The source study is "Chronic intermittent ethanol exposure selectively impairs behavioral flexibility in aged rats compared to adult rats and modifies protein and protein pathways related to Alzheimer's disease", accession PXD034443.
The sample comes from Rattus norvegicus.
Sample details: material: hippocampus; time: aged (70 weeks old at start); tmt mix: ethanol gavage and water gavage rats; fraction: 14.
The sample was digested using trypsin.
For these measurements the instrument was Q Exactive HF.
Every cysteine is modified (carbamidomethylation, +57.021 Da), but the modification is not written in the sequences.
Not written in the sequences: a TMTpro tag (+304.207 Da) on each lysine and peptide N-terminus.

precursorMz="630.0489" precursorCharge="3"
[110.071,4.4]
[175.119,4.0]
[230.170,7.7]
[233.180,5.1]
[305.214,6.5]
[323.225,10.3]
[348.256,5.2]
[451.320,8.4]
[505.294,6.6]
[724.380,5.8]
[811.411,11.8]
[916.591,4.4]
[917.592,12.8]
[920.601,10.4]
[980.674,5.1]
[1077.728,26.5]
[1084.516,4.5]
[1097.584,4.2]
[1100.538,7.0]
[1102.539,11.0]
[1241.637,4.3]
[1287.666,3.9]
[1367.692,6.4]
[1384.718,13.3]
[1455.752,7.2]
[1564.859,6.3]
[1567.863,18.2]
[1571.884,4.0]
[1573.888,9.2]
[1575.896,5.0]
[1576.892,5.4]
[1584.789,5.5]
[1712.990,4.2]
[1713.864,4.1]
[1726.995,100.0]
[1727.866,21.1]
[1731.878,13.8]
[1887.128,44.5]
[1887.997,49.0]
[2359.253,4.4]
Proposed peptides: {"SSSASSPPKK": "90%"}
PTMs: only the fixed ones
Chemical formula: C64[13C]21H145N15[15N]6O25
Calculated monoisotopic mass: 1887.1247 Da
Precursor mass error: +0.1 ppm
Intensity explained: 13%
Cleavages seen: 4 of 9
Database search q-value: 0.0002
Peaks accounted for: 1077.728 is y4, 811.411 is b6, 451.320 is y1, 305.214 is intact tag, 724.380 is b5, 980.674 is y3